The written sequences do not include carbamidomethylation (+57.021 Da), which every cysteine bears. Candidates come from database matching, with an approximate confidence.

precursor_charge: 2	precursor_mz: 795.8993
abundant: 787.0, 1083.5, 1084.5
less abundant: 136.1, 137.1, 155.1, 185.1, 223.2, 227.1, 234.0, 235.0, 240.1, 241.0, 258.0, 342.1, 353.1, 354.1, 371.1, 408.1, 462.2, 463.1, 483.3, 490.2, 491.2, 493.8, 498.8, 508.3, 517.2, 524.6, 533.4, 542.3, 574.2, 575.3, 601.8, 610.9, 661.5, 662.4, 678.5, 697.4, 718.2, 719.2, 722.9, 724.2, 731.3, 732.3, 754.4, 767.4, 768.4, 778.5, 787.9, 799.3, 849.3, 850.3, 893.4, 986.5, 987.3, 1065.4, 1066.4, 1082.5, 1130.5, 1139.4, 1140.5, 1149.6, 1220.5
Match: QEIHPHGLNHGWR[+10.0083], 99%
Modified residues: a heavy SILAC label on R13 | Error: +0.1 ppm | Explained intensity: 52% | Cleavages seen: 6 of 12 | Species: Homo sapiens | Precursor neutral mass: 1589.784 Da | Residues whose order the peaks leave open: Q1-E2, I3-H4, L8-W12
What each peak is: 185.1 = y1+ | 849.3 = y7+ | 986.5 = y8+ | 493.8 = y8++ | 1083.5 = y9+ | 542.3 = y9++ | 258.0 = b2+ | 508.3 = b4+ | 799.3 = b7+ | 240.1 = b2-H2O+ | 241.0 = b2-NH3+ | 490.2 = b4-H2O+ | 491.2 = b4-NH3+ | 724.2 = b6-H2O+ | 353.1 = b3-H2O+ or y2-H2O+ | 371.1 = y2+ or b3+ | 1220.5 = y10+ or b11+ | 787.0 = p-H2O++ | 850.3 = y7+ iso1 | 987.3 = y8+ iso1 | 1084.5 = y9+ iso1

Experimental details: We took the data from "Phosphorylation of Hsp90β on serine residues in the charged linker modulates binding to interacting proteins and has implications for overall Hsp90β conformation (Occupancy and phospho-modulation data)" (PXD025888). The specimen is from Homo sapiens. Measured on Orbitrap Fusion. Fragments were measured at unit resolution, so match them within 0.5 m/z.